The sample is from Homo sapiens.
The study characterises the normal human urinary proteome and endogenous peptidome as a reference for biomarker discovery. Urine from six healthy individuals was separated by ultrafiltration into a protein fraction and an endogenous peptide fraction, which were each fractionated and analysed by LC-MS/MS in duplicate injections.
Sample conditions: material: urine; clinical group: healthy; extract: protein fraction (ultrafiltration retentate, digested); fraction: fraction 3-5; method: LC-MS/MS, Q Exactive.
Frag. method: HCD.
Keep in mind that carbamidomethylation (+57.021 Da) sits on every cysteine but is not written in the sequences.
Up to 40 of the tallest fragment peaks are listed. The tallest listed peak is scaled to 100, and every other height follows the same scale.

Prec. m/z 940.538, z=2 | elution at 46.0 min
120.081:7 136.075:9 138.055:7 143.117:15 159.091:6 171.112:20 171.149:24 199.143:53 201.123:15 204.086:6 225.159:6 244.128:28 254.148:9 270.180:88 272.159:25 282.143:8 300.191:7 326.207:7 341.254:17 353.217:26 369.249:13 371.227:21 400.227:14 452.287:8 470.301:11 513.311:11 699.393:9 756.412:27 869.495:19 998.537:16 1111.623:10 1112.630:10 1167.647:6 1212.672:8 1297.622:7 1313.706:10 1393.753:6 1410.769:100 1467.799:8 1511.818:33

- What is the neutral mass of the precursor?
  1879.061 Da = 2 × (m/z − 1.00728).

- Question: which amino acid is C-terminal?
  Glutamine (Q)

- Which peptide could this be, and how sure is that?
  VVAVTPTTLELGWLRPQ
Certainty: 99%

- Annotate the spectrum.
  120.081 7 ?
136.075 9 ?
138.055 7 ?
143.117 15 int. VA-CO
159.091 6 immonium W
171.112 20 int. VA
171.149 24 a2
199.143 53 b2
201.123 15 int. VT
204.086 6 ?
225.159 6 ?
244.128 28 y2
254.148 9 int. AVT-H2O
270.180 88 b3
272.159 25 int. AVT
282.143 8 ?
300.191 7 ?
326.207 7 ?
341.254 17 a4
353.217 26 ?
369.249 13 b4
371.227 21 int. VAVT
400.227 14 y3
452.287 8 b5-H2O
470.301 11 b5
513.311 11 y4
699.393 9 y5
756.412 27 y6
869.495 19 y7
998.537 16 y8
1111.623 10 y9
1112.630 10 y9 M+1
1167.647 6 ?
1212.672 8 y10
1297.622 7 ?
1313.706 10 y11
1393.753 6 y12-NH3
1410.769 100 y12
1467.799 8 ?
1511.818 33 y13

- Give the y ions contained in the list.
  y2, y3, y4, y5, y6, y7, y8, y9, y10, y11, y12 and y13.